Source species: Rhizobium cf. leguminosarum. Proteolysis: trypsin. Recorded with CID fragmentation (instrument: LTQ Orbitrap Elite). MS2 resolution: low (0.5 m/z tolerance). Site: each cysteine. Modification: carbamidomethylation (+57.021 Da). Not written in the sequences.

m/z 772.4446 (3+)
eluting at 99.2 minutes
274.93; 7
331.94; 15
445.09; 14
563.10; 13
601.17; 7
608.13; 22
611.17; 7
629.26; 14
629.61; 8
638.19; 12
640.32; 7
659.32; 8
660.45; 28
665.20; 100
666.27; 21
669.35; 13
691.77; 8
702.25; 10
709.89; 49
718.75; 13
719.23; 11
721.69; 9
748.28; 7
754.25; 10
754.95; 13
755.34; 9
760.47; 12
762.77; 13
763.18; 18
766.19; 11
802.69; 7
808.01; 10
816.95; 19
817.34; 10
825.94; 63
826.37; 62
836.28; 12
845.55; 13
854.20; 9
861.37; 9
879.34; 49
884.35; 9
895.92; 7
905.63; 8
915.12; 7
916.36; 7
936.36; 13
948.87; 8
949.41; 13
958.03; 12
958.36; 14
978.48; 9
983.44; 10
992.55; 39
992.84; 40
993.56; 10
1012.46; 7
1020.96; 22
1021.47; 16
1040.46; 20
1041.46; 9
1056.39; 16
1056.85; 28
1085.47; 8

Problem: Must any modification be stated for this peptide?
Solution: The answer is no.

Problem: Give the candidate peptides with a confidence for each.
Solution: TDAISTLKPIPVTVLTGYLGAGK [secure, 99%]

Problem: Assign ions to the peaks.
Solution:
| m/z | ion |
|---|---|
| 274.93 | y3 |
| 331.94 | y4 |
| 445.09 | y5 |
| 608.13 | y6 |
| 638.19 | y13++ |
| 660.45 | b13-H2O++ |
| 665.20 | y7 |
| 666.27 | y7 iso1 |
| 669.35 | b13++ |
| 702.25 | b7 |
| 709.89 | b14-H2O++ |
| 718.75 | b14++ |
| 748.28 | y8-H2O |
| 766.19 | y8 |
| 816.95 | b16-H2O++ |
| 825.94 | b16++ |
| 845.55 | b17-H2O++ |
| 861.37 | y9-H2O |
| 879.34 | y9 |
| 905.63 | y18-H2O++ |
| 936.36 | b18++ |
| 958.03 | y19++ |
| 978.48 | y10 |
| 983.44 | b19-H2O++ |
| 992.84 | b19++ |
| 1020.96 | b20++ |
| 1040.46 | b10 |
| 1041.46 | b10 iso1 |
| 1056.39 | b21++ |
| 1085.47 | b22++ |

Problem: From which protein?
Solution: CobW/HypB/UreG, nucleotide-binding domain family protein (DLJ82_2366, A0A2Z4YH96, Rhizobium leguminosarum), residues 2 to 24 (other genes whose proteins hold it: 8).